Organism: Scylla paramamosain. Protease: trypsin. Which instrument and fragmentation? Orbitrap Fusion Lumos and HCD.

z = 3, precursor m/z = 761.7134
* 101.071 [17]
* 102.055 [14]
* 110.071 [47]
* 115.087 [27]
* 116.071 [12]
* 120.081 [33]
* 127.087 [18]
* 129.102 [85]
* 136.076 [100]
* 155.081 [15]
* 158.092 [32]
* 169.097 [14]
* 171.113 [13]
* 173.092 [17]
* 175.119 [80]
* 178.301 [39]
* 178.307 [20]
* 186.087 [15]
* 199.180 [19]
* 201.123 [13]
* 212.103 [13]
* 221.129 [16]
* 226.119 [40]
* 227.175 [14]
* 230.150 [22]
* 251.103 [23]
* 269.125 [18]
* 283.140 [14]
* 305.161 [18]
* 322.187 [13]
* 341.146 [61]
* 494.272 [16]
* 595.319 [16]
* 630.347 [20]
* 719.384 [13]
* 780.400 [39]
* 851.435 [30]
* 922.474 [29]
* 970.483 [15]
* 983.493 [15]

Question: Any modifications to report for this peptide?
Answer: No, none.

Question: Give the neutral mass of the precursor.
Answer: 2282.118 Da, obtained as 3 × (m/z − 1.00728).

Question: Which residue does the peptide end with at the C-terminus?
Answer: Arginine, i.e. R.

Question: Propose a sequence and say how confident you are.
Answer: TKITDAPQDYEVAAGQTATFR (0.99)

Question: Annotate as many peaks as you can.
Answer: 101.071 -> Q immonium, 102.055 -> E immonium, 120.081 -> F immonium, 136.076 -> Y immonium, 155.081 -> internal TA-H2O, 158.092 -> y1-NH3, 169.097 -> internal AP, 171.113 -> internal VA, 173.092 -> internal TA, 175.119 -> y1, 186.087 -> internal GQ, 226.119 -> internal PQ, 230.150 -> b2, 305.161 -> y2-NH3, 322.187 -> y2, 341.146 -> internal PQD, 494.272 -> y4, 595.319 -> y5, 630.347 -> b6, 780.400 -> y7, 851.435 -> y8, 922.474 -> y9, 970.483 -> b9

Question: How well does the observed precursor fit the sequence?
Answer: With a calculated m/z of 761.7132, the error comes to +0.2 ppm.

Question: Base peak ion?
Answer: The ion Y immonium accounts for m/z 136.076: the immonium ion of tyrosine.